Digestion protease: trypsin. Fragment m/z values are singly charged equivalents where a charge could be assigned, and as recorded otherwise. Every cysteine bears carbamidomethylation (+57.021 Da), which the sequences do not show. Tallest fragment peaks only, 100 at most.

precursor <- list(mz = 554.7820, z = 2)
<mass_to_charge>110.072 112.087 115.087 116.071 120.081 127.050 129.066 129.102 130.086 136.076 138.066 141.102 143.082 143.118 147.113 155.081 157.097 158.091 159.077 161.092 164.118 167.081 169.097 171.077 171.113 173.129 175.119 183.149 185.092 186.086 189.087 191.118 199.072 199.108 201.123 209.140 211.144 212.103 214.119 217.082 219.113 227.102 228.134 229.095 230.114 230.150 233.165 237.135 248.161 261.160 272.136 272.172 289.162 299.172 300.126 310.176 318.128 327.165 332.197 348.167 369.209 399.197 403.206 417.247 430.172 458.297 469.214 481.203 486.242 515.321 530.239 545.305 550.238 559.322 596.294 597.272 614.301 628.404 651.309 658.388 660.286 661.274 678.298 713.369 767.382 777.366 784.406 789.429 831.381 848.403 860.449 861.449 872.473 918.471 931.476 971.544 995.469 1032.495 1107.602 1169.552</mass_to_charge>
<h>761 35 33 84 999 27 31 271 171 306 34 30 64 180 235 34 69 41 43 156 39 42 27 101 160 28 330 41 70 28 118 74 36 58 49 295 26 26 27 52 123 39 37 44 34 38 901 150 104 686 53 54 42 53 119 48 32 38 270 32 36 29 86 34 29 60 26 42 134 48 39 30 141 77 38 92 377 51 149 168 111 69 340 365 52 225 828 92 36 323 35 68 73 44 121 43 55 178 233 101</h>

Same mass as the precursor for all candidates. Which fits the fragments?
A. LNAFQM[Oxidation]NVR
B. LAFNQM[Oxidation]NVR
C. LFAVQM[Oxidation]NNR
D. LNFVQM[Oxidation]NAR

Result: C, LFAVQM[Oxidation]NNR. Matched b and y ions per candidate: 4 for A, 4 for B, 11 for C and 3 for D.

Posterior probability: 99%
Peak assignments:
112.087,immonium R-NH3
120.081,immonium F
158.091,y1-NH3
175.119,y1
233.165,a2
261.160,b2
272.136,y2-NH3
289.162,y2
299.172,AVQ internal
332.197,b3
403.206,y3
486.242,y4-CH4SO
550.238,y4
559.322,b5
614.301,y5-CH4SO
661.274,y5-NH3
678.298,y5
713.369,y6-CH4SO
777.366,y6
784.406,y7-CH4SO
831.381,y7-NH3
848.403,y7
931.476,y8-CH4SO
995.469,y8